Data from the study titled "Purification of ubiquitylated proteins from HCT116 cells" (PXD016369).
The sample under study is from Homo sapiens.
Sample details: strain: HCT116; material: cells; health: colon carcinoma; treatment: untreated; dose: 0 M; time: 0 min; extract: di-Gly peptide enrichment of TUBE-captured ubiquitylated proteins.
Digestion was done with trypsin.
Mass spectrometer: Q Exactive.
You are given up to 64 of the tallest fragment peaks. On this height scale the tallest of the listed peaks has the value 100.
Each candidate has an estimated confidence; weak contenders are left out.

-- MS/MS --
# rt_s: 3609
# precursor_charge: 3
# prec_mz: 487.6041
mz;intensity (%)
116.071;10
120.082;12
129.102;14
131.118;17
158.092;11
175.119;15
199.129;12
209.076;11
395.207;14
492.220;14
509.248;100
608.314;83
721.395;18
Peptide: LQK(gg)QQLVNGYR
How sure: very strong
PTMs: a diglycine remnant of ubiquitin on K3 | Chemical formula: C63H105N21O19 | Calculated monoisotopic mass: 1459.7896 Da | Precursor error: +0.6 ppm | Share of listed intensity explained: 77% | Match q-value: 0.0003 | Protein: Chondroitin sulfate synthase 2 (CHPF, Q8IZ52) | Position in protein: 443-453 | Observed mass: 1459.790 Da
Fragment assignments: 158.092: y1-NH3; 175.119: y1; 395.207: y3; 492.220: y4-NH3; 509.248: y4; 608.314: y5; 721.395: y6